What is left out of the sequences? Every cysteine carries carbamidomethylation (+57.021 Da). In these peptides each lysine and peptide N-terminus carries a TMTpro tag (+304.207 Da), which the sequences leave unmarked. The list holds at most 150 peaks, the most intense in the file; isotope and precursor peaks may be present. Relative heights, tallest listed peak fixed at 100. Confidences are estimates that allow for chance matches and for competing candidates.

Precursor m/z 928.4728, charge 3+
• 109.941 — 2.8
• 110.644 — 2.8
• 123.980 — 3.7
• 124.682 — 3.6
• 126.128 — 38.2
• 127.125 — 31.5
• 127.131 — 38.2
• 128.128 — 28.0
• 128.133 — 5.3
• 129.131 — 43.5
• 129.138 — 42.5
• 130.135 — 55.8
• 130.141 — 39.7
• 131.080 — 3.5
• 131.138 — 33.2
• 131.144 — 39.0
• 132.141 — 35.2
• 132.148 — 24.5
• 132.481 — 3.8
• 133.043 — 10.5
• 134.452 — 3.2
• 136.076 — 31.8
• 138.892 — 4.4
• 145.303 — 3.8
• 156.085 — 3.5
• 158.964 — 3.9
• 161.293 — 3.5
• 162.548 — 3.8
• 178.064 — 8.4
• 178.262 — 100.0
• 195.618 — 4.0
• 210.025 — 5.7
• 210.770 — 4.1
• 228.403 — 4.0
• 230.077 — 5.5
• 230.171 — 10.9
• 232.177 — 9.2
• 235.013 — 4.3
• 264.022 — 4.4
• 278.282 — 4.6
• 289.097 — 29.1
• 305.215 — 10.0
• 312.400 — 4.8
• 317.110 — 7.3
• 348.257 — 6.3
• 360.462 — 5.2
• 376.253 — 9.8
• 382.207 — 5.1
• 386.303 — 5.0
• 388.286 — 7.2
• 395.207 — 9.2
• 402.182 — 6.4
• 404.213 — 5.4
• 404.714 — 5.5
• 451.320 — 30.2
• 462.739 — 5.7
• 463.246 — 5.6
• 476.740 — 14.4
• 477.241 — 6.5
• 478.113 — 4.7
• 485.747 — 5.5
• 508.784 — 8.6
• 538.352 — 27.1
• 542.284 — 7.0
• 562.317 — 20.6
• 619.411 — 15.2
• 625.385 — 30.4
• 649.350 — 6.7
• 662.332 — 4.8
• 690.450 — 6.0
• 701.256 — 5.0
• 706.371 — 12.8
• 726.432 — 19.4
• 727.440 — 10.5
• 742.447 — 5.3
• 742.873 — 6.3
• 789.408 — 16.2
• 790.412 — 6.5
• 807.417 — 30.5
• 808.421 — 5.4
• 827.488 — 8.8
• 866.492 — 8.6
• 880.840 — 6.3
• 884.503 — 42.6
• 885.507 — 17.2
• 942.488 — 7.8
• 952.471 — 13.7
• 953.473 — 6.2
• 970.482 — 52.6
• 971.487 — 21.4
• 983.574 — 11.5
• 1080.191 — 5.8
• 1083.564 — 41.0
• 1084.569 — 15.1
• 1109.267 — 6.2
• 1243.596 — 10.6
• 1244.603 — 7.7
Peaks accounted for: 126.13 tag reporter, 127.13 tag reporter, 127.13 tag reporter, 128.13 tag reporter, 128.13 tag reporter, 129.13 tag reporter, 129.14 tag reporter, 130.14 tag reporter, 130.14 tag reporter, 131.14 tag reporter, 131.14 tag reporter, 132.14 tag reporter, 132.15 tag reporter, 133.04 imm. C(cam), 136.08 imm. Y, 230.08 internal ND, 289.10 internal CQ, 305.22 intact tag, 317.11 internal SND, 348.26 a1, 376.25 b1, 402.18 internal ICQ, 451.32 y1, 538.35 y2, 562.32 b3, 625.39 y3, 649.35 b4, 706.37 b5, 726.43 y4, 727.44 y4 M+1, 789.41 b6-H2O, 790.41 b6-H2O M+1, 807.42 b6, 808.42 b6 M+1, 827.49 y5, 866.49 y6-H2O, 884.50 y6, 885.51 y6 M+1, 942.49 a7, 952.47 b7-H2O, 953.47 b7-H2O M+1, 970.48 b7, 971.49 b7 M+1, 983.57 y7, 1083.56 b8, 1084.57 b8 M+1, 1243.60 b9, 1244.60 b9 M+1
Rank 1: AADSGTYICQLSNDVGTTSSK
Estimated confidence: 0.99
Competing matches: none in contention
Theoretical neutral mass: 2782.3940 Da; Precursor mass error: +0.9 ppm; Matched intensity: 74%; Protein match: Titin (Ttn, A2ASS6); Organism: Mus musculus

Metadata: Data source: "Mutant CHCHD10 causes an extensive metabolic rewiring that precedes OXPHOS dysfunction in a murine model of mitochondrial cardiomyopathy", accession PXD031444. Sample: Mus musculus. The sample: material: heart. Digestion of the proteins employed trypsin. Spectra were recorded on Orbitrap Fusion Lumos using HCD fragmentation.